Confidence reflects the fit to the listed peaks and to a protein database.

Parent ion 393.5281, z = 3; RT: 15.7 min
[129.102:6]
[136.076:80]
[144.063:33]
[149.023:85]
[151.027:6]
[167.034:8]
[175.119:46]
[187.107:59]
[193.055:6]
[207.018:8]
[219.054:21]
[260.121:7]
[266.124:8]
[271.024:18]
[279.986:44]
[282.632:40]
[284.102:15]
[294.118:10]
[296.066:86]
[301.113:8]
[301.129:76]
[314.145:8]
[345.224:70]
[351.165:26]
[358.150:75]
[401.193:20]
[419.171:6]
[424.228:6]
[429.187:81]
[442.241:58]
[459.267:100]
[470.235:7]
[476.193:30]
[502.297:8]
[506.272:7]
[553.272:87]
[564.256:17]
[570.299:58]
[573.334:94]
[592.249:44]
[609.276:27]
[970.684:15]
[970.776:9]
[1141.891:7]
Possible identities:
  YHGAYQNGLR: 99%
Chemical formula: C52H75N17O15 | Error: -0.3 ppm | Intensity explained: 48% | Bonds covered: 7 of 9 | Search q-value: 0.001 | Protein match: MORN repeat-containing protein (SS50377_17979, V6LDT1) | Taxon: Spironucleus salmonicida | Measured neutral mass: 1177.562 Da
Matched peaks:
- 136.076: immonium Y
- 175.119: y1
- 266.124: int(HGA)
- 301.129: b2
- 345.224: y3
- 358.150: b3
- 401.193: a4
- 429.187: b4
- 442.241: y4-NH3
- 459.267: y4
- 564.256: a5
- 570.299: y5-NH3
- 592.249: b5

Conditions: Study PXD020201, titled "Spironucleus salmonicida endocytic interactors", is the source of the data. Source organism: Spironucleus salmonicida. Native anti-HA co-immunoprecipitation from wild-type and HA-CHC transgenic S. salmonicida trophozoites without cross-linking; SDS-PAGE, Instant blue staining, in-gel trypsin digestion; label-free LC-MS/MS on Orbitrap Fusion Lumos; Scaffold spectral-count filtering. Recorded for this sample: extract: native anti-HA co-immunoprecipitation eluate. The peptides result from digestion with trypsin. Source instrument: Orbitrap Fusion Lumos.